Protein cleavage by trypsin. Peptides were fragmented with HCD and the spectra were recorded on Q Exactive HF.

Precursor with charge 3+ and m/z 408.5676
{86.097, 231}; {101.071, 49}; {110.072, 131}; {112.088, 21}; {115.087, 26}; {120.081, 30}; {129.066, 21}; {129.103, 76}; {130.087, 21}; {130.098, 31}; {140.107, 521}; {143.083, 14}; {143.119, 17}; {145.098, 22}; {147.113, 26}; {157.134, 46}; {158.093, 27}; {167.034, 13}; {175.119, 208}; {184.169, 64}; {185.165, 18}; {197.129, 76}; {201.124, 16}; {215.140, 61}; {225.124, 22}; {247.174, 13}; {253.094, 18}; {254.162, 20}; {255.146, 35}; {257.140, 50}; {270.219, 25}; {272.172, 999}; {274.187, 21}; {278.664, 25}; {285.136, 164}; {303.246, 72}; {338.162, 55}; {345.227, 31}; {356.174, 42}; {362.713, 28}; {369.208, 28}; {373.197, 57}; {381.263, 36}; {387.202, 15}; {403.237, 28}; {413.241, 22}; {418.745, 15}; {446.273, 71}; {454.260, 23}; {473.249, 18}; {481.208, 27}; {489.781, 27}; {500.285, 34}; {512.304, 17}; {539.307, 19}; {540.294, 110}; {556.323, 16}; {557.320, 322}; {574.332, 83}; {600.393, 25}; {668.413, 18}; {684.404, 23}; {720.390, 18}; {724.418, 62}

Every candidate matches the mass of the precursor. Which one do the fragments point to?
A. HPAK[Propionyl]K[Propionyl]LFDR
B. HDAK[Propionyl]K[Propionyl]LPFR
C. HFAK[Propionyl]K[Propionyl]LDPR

Answer: C

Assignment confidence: 0.90
Assigned peaks: 175.119 y1+, 272.172 y2+, 387.202 y3+, 500.285 y4+, 684.404 y5+, 285.136 b2+, 356.174 b3+, 540.294 b4+, 724.418 b5+, 362.713 b5++, 158.093 y1-NH3+, 254.162 y2-H2O+, 255.146 y2-NH3+, 338.162 b3-H2O+, 257.140 a2+, 512.304 a4+, 403.237 int(FAK[Propionyl]), 413.241 int(K[Propionyl]LD), 86.097 L/I immonium, 110.072 H immonium, 112.088 R-NH3 immonium, 120.081 F immonium